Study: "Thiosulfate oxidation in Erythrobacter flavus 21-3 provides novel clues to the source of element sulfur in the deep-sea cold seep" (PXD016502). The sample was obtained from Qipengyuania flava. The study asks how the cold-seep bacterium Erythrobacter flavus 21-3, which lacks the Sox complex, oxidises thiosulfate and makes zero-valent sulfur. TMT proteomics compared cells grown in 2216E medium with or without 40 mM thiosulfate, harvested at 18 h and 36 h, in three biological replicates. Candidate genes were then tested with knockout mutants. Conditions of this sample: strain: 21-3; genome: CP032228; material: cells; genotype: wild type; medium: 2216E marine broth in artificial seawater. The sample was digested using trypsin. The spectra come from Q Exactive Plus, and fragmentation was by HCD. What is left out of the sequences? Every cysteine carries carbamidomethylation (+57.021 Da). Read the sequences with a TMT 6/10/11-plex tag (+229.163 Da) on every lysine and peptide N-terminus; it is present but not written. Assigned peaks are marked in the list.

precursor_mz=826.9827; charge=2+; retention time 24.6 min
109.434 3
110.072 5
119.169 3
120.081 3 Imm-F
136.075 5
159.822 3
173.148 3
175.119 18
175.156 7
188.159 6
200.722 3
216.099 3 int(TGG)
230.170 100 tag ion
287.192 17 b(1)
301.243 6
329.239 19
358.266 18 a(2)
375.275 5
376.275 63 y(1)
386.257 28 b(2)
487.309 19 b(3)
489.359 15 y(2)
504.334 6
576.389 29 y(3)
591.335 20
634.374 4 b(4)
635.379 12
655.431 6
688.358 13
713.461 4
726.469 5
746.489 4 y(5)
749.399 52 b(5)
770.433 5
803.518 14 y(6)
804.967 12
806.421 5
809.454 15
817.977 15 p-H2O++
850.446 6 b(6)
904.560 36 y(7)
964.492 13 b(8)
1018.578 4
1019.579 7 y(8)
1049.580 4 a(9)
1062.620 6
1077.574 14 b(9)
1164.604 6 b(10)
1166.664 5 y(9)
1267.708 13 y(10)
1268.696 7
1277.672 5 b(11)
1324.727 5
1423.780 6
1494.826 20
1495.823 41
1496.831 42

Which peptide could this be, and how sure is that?
GVTFDTGGISIK 99%

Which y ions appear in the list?
y1, y2, y3, y5, y6, y7, y8, y9 and y10.

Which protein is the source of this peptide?
Probable cytosol aminopeptidase (pepA, A0A5P6NDS8), residues 252 to 263.

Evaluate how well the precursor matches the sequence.
The error is -2.6 ppm relative to the theoretical m/z of 826.9848.